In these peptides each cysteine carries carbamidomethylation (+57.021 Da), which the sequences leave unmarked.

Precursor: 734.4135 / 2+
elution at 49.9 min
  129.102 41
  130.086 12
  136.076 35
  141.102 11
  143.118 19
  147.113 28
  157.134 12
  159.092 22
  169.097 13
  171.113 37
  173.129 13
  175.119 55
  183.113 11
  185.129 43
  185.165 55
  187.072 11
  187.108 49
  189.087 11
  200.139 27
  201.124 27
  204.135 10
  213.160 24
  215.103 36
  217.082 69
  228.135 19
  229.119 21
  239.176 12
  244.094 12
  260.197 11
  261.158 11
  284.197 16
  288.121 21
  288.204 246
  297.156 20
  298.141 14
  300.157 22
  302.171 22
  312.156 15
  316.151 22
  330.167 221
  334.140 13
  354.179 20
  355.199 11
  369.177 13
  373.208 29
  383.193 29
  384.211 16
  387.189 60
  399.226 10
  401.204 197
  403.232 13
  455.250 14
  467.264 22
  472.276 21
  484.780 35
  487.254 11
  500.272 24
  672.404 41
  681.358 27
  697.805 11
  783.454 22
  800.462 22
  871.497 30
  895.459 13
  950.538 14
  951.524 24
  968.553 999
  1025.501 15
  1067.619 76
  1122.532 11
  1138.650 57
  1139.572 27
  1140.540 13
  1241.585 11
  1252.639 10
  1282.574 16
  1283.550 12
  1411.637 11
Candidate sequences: {"TN[+0.9840]IAVPAQGIVDIR": "98%"}
Chemical formula: C64H110N18O21
Calculated mass: 1466.8093 Da
Explained intensity: 80%
Backbone bonds with an ion: 10 of 13
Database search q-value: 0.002
Assigned peaks: 141.10 = int. PA-CO, 143.12 = int. AV-CO, 157.13 = int. IA-CO, 169.10 = int. PA, 171.11 = int. AV, 175.12 = y1, 185.13 = int. IA, 185.17 = int. IV-CO, 187.11 = int. VD-CO, 189.09 = a2, 201.12 = int. N[+0.9840]I-CO, 213.16 = int. IV, 215.10 = int. VD, 217.08 = b2, 229.12 = int. N[+0.9840]I, 284.20 = int. IAV, 288.20 = y2, 297.16 = int. PAQ, 300.16 = int. N[+0.9840]IA, 302.17 = a3, 312.16 = b3-H2O, 330.17 = b3, 354.18 = int. PAQG, 373.21 = a4, 383.19 = b4-H2O, 399.23 = int. N[+0.9840]IAV, 401.20 = b4, 403.23 = y3, 467.26 = int. PAQGI, 472.28 = a5, 484.78 = y9++, 500.27 = b5, 672.40 = y6, 800.46 = y7, 871.50 = y8, 950.54 = y9-H2O, 951.52 = y9-NH3, 968.55 = y9, 1067.62 = y10, 1138.65 = y11

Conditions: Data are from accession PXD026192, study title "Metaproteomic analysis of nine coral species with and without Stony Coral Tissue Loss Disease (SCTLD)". Metaproteomic survey of the coral holobiont in nine reef-building coral species sampled as apparently healthy colonies or colonies with Stony Coral Tissue Loss Disease (SCTLD), to find molecular traits of disease progression shared across species. The runs here cover six species. Recorded for this sample: organism: Pseudodiploria clivosa; material: coral nubbin (tissue with skeleton). The protease used was trypsin. Acquisition instrument: Orbitrap Fusion Lumos.